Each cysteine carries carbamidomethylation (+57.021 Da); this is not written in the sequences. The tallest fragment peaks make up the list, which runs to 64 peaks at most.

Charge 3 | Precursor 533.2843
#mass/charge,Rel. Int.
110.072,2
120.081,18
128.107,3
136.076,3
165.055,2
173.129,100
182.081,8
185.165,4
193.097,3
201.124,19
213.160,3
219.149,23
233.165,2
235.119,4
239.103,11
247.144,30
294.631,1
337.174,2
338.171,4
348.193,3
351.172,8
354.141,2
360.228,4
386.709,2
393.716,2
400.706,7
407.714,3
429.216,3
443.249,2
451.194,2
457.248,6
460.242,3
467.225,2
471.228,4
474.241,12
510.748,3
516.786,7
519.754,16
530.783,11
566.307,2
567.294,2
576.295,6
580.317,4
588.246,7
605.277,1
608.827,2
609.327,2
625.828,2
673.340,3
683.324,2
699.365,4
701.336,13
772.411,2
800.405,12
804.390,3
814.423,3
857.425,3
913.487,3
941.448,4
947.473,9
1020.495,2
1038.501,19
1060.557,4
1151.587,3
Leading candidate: SLFVLPHTDHLVGY (very strong)
Mods: none | Molecular formula: C76H112N18O20 | Error: +0.7 ppm | Bond coverage: 9 of 13 | Protein match: Trafficking protein particle complex subunit 11 (TRAPPC11, Q7Z392) | Protein positions: 171-184 | Neutral mass: 1596.831 Da | Residues whose order the peaks leave open: S1-L2, T8-L11
Ion assignments:
  110.072 imm(H)
  120.081 imm(F)
  136.076 imm(Y)
  173.129 a2
  182.081 y1
  185.165 VL-CO internal
  201.124 b2
  213.160 VL internal
  219.149 FV-CO internal
  235.119 PH internal
  239.103 y2
  247.144 FV internal
  338.171 y3
  348.193 b3
  354.141 HTD internal
  360.228 LFV internal
  451.194 PHTD internal
  467.225 TDHL internal
  471.228 y8^2
  510.748 y9-H2O^2
  519.754 y9^2
  567.294 y10-H2O^2
  576.295 y10^2
  625.828 y11^2
  699.365 y12^2
  701.336 PHTDHL internal
  804.390 y7
  941.448 y8
  1020.495 y9-H2O
  1038.501 y9
  1151.587 y10

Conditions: The sample was prepared from Homo sapiens. These are HCD spectra.